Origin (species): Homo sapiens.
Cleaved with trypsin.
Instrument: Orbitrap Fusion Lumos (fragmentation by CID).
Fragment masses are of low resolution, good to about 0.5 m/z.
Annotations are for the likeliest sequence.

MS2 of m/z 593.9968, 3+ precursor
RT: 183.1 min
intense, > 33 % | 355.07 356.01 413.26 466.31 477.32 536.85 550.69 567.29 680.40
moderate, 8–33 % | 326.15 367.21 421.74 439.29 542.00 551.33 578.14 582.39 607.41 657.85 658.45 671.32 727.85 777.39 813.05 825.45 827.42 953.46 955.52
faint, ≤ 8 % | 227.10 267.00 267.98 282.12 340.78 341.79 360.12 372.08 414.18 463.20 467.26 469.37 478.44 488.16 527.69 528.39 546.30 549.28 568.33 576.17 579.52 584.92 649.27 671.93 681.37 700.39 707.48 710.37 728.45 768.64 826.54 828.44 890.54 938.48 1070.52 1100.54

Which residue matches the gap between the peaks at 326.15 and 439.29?
It works out to 113.14, which fits leucine or isoleucine (L/I) (residue mass 113.08).

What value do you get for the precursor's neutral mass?
1778.969 Da = 3 × (m/z − 1.00728).

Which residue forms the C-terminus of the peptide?
H, histidine.

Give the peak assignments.
- 227.10: y2 +AH
- 326.15: y3 +V
- 439.29: y4 +L
- 567.29: y5 +Q
- 680.40: y6 +I
- 340.78: y6(2+)
- 827.42: y7 +F
- 955.52: y8 +Q
- 1070.52: y9 +D
- 657.85: y11(2+) +PF
- 707.48: y12(2+) +V
- 367.21: b1 +[TMT6plex]-H
- 466.31: b2 +V
- 710.37: b4 +PF
- 356.01: b4(2+)
- 825.45: b5 +D
- 413.26: b5(2+)
- 953.46: b6 +Q
- 477.32: b6(2+)
- 1100.54: b7 +F
- 550.69: b7(2+)
- 607.41: b8(2+) +I
- 671.32: b9(2+) +Q
- 727.85: b10(2+) +L
- 777.39: b11(2+) +V
- 813.05: b12(2+) +A
- 549.28: y5-H2O
- 938.48: y8-NH3
- 542.00: b7-H2O(2+)
- 467.26: b2+i
- 568.33: y5+i
- 681.37: y6+i
- 826.54: b5+i
- 828.44: y7+i

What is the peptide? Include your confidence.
{"[TMT6plex]-HVPFDQFIQLVAH": "99%"}

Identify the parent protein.
Bifunctional UDP-N-acetylglucosamine 2-epimerase/N-acetylmannosamine kinase (GNE, Q9Y223), residues 281 to 293.

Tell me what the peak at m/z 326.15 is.
That peak, m/z 326.15, is y3: the last 3 residues (VAH), charge 1+.

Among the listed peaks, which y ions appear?
y2, y3, y4, y5, y6, y7, y8, y9, y11 and y12.